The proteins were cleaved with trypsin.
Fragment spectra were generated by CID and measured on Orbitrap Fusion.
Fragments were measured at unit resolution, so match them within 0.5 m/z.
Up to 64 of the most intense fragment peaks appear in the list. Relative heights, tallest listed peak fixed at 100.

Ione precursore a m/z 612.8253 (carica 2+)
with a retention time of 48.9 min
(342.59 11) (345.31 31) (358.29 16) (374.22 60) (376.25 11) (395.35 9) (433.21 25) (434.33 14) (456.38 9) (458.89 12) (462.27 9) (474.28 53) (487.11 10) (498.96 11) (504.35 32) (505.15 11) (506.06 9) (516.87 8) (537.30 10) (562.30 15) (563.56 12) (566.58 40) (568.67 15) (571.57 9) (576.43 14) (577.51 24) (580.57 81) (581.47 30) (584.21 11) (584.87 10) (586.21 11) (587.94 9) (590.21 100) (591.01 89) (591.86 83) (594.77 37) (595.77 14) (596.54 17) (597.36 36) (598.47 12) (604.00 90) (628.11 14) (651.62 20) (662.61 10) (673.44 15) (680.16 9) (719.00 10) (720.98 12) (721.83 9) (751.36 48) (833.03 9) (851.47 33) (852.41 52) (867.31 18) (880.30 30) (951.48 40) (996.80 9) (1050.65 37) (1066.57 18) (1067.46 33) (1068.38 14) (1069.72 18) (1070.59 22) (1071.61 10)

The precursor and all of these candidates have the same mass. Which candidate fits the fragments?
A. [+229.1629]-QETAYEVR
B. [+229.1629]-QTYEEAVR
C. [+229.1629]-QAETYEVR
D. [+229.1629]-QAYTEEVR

Option B. How many b and y ions does each candidate match? 8 for A, 10 for B, 6 for C and 6 for D.

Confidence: 98%
Marked peaks: 345.31 is y3+, 474.28 is y4+, 867.31 is y7+, 358.29 is b1+, 751.36 is b4+, 880.30 is b5+, 951.48 is b6+, 1050.65 is b7+, 604.00 is precursor-H2O++